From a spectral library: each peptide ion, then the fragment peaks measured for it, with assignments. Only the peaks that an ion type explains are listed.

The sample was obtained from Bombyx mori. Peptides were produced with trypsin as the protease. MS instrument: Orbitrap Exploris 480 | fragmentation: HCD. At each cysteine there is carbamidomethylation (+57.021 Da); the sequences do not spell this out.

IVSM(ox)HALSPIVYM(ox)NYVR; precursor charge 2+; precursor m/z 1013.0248
(1106.6074 | 100) y9-64;(1170.6071 | 96) y9;(1193.6418 | 85) y10-64;(1257.6389 | 79) y10
(655.3279 | 75) b6;(1306.7252 | 71) y11-64;(1370.7262 | 65) y11;(1377.7634 | 58) y12-64
(981.5271 | 53) prec-64^2 13C;(591.3295 | 51) b6-64;(556.2920 | 44) a5;(1442.7572 | 41) y12 13C
(1441.7642 | 41) y12;(981.0256 | 40) prec-64^2;(768.4126 | 37) b7;(584.2896 | 35) b5
(704.4137 | 28) b7-64;(175.1201 | 28) y1;(855.4448 | 26) b8;(443.1716 | 24) int SM(ox)HA
(791.4432 | 24) b8-64;(627.3334 | 23) a6;(520.2920 | 22) b5-64;(185.1659 | 21) a2
(213.1608 | 21) b2;(837.4347 | 21) b8-18;(861.3977 | 20) y6;(1514.8198 | 16) y13-64
(372.1357 | 16) int SM(ox)H;(797.3986 | 16) y6-64;(300.1943 | 14) b3;(789.9131 | 14) y13^2
(960.4664 | 13) y7;(1578.8135 | 13) y13;(429.2214 | 13) b4-18;(282.1836 | 13) b3-18
(551.2966 | 12) y4;(322.1892 | 11) int HAL;(896.4717 | 11) y7-64;(409.2222 | 10) int HALS
(447.2310 | 9) b4;(740.4189 | 9) a7;(758.4177 | 8) y13-64^2 13C;(757.9155 | 8) y13-64^2
(634.3311 | 7) y5-64
P(correct): 99%

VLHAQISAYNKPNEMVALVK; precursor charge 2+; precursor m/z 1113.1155
(350.2228 | 100) b3;(549.3193 | 68) b5;(1566.8387 | 61) b14 13C;(662.4081 | 46) b6
(421.2590 | 46) b4;(1565.8390 | 45) b14;(430.3064 | 31) y4;(984.5504 | 23) b9 13C
(983.5387 | 22) b9;(246.1829 | 19) y2;(337.1635 | 18) int HAQ;(341.1488 | 17) int PNE
(1000.5491 | 16) y9;(359.2672 | 14) y3;(749.4464 | 13) b7;(820.4827 | 13) b8
P(correct): 99%